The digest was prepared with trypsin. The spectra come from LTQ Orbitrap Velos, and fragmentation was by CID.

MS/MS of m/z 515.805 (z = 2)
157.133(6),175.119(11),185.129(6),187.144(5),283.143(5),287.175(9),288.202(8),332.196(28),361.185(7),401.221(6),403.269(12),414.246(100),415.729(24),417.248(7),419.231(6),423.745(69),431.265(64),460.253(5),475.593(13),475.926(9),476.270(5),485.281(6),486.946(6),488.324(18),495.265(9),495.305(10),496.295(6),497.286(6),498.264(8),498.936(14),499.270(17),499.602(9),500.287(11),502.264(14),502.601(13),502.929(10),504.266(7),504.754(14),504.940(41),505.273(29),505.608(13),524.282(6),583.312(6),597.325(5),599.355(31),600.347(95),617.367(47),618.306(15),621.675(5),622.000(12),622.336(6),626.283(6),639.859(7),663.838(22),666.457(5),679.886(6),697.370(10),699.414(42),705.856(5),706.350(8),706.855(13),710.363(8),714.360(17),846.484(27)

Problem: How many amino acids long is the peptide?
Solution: The peptide is 10 residues long.

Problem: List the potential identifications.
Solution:
  ALFVSVPAAR: very high

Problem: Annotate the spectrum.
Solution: [(414.246, "y_4"), (600.347, "y_6"), (423.745, "y_8^2"), (431.265, "b_4"), (617.367, "b_6"), (699.414, "y_7"), (599.355, "b_6-H2O"), (332.196, "b_3"), (846.484, "y_8"), (403.269, "a_4"), (500.287, "b_5-H2O"), (175.119, "y_1"), (185.129, "b_2"), (157.133, "a_2")]

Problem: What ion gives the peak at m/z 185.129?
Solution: The signal at m/z 185.129 corresponds to b_2, namely the first 2 residues (AL), charge 1+.

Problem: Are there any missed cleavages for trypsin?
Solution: Missed sites: 0.

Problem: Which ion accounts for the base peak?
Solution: The signal at m/z 414.246 corresponds to y_4, namely the last 4 residues (PAAR), charge 1+.